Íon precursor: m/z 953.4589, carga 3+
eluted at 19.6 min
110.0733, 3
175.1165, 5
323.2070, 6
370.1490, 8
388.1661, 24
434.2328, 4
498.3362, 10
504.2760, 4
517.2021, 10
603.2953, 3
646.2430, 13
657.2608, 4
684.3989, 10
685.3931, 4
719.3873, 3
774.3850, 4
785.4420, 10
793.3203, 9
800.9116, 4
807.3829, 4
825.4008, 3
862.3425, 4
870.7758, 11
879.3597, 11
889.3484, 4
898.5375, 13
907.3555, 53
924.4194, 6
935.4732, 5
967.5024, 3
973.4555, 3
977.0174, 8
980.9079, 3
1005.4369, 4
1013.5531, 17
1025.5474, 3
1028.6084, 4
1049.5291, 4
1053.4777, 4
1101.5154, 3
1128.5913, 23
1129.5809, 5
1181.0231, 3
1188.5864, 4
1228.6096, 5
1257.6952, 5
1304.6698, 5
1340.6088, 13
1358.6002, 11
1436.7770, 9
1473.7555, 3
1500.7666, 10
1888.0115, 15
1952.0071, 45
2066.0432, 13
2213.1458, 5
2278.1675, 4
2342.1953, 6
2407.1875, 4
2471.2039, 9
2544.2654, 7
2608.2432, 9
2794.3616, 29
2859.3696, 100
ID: SYHEEFNPPKEPM[Oxidation]KDDITGEPLIR (confident, 99%)
Modifications: oxidation on M13 | Molecular formula: C126H192N32O42S | Precursor mass error: -1.5 ppm | Explained intensity: 61% | Bond coverage: 14 of 23 | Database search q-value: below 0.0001 | Protein's organism: Homo sapiens | Precursor neutral mass: 2857.355 Da
Assignments:
110.0733 imm(H)
175.1165 y1+
323.2070 internal-PPK
370.1490 b3-H2O+
388.1661 b3+
498.3362 y4+
517.2021 b4+
646.2430 b5+
684.3989 y6+
785.4420 y7+
793.3203 b6+
879.3597 a7+
889.3484 b7-H2O+
898.5375 y8+
907.3555 b7+
967.5024 y17-H2O++
980.9079 b16++
1013.5531 y9+
1128.5913 y10+
1181.0231 b20++
1340.6088 b11-H2O+
1358.6002 b11+
1436.7770 y13-CH4SO+
1500.7666 y13+
1888.0115 y17-CH4SO+
1952.0071 y17+
2066.0432 y18+
2213.1458 y19+
2278.1675 y20-CH4SO+
2342.1953 y20+
2471.2039 y21+
2544.2654 y22-CH4SO+
2608.2432 y22+

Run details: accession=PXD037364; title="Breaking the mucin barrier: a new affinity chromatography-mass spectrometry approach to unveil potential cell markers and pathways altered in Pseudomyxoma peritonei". The study's record names Homo sapiens and Trypanosoma cruzi cruzi. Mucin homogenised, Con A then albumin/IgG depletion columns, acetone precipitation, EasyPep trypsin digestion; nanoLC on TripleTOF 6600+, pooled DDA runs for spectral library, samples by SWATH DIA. Digested with trypsin. The data come from TripleTOF 6600.